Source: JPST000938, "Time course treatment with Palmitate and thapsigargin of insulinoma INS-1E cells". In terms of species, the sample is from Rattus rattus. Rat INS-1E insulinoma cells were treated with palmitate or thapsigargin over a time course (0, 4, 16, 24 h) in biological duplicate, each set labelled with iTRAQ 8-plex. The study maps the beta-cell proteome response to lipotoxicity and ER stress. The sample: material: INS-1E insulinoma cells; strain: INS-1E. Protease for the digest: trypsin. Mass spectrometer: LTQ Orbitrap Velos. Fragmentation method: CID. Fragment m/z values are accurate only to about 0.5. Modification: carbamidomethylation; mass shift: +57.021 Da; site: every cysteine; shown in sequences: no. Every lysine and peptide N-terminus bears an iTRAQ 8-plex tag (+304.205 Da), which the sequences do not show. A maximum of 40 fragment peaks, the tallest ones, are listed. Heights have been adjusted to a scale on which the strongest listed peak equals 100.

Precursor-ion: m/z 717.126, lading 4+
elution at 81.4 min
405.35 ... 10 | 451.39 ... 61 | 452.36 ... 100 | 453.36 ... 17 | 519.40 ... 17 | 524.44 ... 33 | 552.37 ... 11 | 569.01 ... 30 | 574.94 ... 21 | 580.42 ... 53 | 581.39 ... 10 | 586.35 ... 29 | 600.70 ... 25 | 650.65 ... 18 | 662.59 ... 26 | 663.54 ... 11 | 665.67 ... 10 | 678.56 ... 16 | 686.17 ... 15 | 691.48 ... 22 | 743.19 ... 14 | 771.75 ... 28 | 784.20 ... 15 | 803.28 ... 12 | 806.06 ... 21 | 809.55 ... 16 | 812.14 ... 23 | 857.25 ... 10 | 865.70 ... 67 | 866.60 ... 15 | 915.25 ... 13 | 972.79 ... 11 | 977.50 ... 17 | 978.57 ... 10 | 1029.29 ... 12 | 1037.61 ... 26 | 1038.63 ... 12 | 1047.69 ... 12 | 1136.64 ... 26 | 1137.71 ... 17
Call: unassigned
Precursor neutral mass: 2864.475 Da